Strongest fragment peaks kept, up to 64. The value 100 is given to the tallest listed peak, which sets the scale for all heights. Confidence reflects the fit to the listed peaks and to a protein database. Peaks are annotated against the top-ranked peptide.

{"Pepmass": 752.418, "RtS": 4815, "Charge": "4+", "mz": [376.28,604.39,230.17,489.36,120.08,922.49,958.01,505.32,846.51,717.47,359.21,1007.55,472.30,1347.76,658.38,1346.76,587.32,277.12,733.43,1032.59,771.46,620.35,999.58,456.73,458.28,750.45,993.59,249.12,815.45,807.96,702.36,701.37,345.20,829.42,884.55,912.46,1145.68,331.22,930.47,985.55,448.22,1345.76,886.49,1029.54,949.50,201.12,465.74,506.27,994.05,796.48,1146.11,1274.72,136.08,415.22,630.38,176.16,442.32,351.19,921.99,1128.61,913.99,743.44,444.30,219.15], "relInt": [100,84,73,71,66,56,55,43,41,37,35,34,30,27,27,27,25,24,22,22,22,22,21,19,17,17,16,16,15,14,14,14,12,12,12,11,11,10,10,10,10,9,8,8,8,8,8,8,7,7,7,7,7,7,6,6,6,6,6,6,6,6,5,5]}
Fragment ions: 376.28 = y1, 489.36 = y2, 604.39 = y3, 717.47 = y4, 846.51 = y5, 993.59 = y6, 345.20 = b1, 458.28 = b2, 587.32 = b3, 701.37 = b4, 829.42 = b5, 930.47 = b6, 1029.54 = b7, 750.45 = b9^2, 807.96 = b10^2, 922.49 = b12^2, 958.01 = b13^2, 1007.55 = b14^2, 1145.68 = y8-18, 912.46 = b6-18, 913.99 = b12-17^2, 949.50 = b13-17^2, 201.12 = TV internal, 249.12 = FE-28 internal, 277.12 = FE internal, 702.36 = K[+229.1629]DND internal, 120.08 = immonium F, 230.17 = intact tag
Top hit: [+229.1629]-DIENQTVLK[+229.1629]DNDAVFEIDIK[+229.1629]
Confidence in the match: 99%
Formula: C125[13C]12H223N28[15N]3O43; Monoisotopic mass: 3005.6530 Da; Matched intensity: 63%; Backbone bonds with an ion: 17 of 19; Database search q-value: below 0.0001; Source protein: Titin (TTN, A0A5F5PKC5); Protein positions: 8520-8539; Protein's organism: Equus caballus; Neutral mass: 3005.643 Da; Order taken from the database: L8-K9, N11-D12
Likely interfering peptide: [+229.1629]-ELWLIDEK[+229.1629] [z=2] - 472.30 = b2, 505.32 = y2, 620.35 = y3, 658.38 = b3, 733.43 = y4, 771.46 = b4, 884.55 = b5, 999.58 = b6, 1032.59 = y6, 1128.61 = b7

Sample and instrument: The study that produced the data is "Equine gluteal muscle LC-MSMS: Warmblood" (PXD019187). Organism: Equus caballus. Sample details: strain: Warmblood; material: gluteus medius muscle; mixed groups: myofibrillar myopathy and control horses in one TMT10 set; extract: RIPA buffer protein extract, tryptic peptides. Peptides were generated by digestion with trypsin. Instrument: Q Exactive HF.